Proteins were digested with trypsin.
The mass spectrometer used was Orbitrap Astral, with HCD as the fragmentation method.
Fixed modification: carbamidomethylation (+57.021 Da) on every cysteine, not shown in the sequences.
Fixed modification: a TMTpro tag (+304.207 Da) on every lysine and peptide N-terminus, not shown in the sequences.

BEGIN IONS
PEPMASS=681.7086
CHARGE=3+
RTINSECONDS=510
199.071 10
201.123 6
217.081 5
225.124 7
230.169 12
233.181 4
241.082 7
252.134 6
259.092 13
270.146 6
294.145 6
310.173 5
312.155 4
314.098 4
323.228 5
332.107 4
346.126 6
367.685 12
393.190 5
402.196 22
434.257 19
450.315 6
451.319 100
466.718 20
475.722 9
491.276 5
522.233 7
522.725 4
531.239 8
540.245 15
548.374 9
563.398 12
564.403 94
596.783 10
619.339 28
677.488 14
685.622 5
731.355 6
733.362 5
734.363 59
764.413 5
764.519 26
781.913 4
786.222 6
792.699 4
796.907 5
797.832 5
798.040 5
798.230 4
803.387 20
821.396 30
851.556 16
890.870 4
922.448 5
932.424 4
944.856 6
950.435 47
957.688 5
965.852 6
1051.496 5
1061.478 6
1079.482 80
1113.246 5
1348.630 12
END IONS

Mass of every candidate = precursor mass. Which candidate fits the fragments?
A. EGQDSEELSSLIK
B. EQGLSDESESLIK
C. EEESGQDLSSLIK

(A)

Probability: 0.99
Peak annotations: 199.071 -> int. SE-H2O, 201.123 -> int. LS, 217.081 -> int. SE, 241.082 -> int. EE-H2O, 259.092 -> int. EE, 314.098 -> int. DSE-H2O, 332.107 -> int. DSE, 346.126 -> int. SEE, 434.257 -> b1, 451.319 -> y1, 491.276 -> b2, 564.403 -> y2, 619.339 -> b3, 677.488 -> y3, 734.363 -> b4, 764.519 -> y4, 803.387 -> b5-H2O, 821.396 -> b5, 851.556 -> y5, 922.448 -> a6, 932.424 -> b6-H2O, 950.435 -> b6, 1061.478 -> b7-H2O, 1079.482 -> b7, 1348.630 -> b10-H2O